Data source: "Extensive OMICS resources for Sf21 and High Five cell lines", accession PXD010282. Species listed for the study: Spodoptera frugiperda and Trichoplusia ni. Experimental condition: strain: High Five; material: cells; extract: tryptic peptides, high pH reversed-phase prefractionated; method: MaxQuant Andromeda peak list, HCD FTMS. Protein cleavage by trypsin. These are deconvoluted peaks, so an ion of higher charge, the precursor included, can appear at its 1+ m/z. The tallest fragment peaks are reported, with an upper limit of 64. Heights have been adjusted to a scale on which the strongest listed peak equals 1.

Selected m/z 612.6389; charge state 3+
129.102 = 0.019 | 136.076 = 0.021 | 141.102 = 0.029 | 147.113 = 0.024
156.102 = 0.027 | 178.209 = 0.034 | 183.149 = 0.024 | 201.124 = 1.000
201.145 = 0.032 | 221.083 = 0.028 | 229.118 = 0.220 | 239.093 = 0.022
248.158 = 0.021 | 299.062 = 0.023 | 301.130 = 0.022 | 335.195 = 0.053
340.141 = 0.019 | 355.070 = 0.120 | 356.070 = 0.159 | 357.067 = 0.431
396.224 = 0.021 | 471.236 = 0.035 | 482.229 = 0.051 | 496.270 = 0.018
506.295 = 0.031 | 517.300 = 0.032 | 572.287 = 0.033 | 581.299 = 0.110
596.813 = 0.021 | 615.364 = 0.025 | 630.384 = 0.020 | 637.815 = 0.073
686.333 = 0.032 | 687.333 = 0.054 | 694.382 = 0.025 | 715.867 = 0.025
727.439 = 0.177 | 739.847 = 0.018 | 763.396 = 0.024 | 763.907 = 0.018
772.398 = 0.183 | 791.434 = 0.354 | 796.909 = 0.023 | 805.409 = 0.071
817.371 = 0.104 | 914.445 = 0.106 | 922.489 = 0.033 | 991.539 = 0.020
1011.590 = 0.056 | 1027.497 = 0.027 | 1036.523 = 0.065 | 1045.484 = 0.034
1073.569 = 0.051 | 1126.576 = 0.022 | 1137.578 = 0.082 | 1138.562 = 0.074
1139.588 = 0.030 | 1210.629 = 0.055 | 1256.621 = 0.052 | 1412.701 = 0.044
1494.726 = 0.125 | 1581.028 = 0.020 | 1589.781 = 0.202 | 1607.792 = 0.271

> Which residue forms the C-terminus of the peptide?
K (lysine).

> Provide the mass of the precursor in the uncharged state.
Take the m/z, subtract 1.00728, multiply what remains by 3, and you get 1834.895 Da.

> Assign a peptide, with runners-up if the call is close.
DILGYHTNMPIVM(ox)STK
Conf.: confident

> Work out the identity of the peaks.
201.124 → a2
791.434 → y7
1607.792 → y14
229.118 → b2
1589.781 → y14-H2O
727.439 → y7-CH4SO
1494.726 → y13
581.299 → y5
914.445 → b8
1137.578 → y10
637.815 → y11++
1036.523 → y9
1210.629 → y11-CH4SO
335.195 → y3
1256.621 → y11-H2O
482.229 → y4
1073.569 → y10-CH4SO
471.236 → int. LGYH
1045.484 → b9
922.489 → y8
517.300 → y5-CH4SO
694.382 → y6
147.113 → y1
301.130 → int. YH
136.076 → immonium Y
396.224 → y7++
248.158 → y2
630.384 → y6-CH4SO
129.102 → y1-H2O